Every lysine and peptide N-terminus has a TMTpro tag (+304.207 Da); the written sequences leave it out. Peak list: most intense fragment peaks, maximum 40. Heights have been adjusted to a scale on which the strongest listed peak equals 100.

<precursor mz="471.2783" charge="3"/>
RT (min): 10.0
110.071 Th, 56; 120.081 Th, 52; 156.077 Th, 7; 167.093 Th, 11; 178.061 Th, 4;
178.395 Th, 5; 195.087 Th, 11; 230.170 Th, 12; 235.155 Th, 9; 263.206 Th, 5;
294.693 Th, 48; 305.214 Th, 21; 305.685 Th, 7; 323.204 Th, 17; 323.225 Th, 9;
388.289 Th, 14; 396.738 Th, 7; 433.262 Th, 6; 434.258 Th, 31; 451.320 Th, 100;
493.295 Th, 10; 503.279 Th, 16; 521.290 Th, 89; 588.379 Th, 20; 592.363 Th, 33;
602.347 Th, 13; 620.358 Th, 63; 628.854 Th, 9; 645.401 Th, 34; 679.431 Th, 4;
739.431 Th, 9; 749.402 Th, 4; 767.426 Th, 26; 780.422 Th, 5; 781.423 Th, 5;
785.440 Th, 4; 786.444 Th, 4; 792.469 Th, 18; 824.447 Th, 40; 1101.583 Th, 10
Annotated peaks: 451.320 = y_1 +K, 588.379 = y_2 +H, 294.693 = y_2^2, 645.401 = y_3 +G, 323.204 = y_3^2, 792.469 = y_4 +F, 396.738 = y_4^2, 434.258 = b_1 +E, 521.290 = b_2 +S, 620.358 = b_3 +V, 767.426 = b_4 +F, 824.447 = b_5 +G, 503.279 = b_2-H2O, 602.347 = b_3-H2O, 493.295 = a_2, 592.363 = a_3, 739.431 = a_4, 167.093 = int GH-CO, 195.087 = int GH, 110.071 = Imm-H, 120.081 = Imm-F, 305.214 = tag ion
Potential peptides:
1. ESVFGHK, probability 99%
Modifications: only the fixed ones; Formula: C52[13C]14H104N12[15N]4O17; Mass error: +1.0 ppm; Share of listed intensity explained: 86%; Bonds covered: 6 of 6; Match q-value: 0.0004; Organism: Saccharomyces cerevisiae; Residues the ladder does not order: none

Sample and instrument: The origin of the sample is Saccharomyces cerevisiae. Sample details: strain: W303; material: cells; genotype: wild type; medium: YEPD (yeast extract, peptone, glucose); method: TMT isobaric labelling. The protein sample was treated with trypsin for digestion. Fragmentation technique: HCD.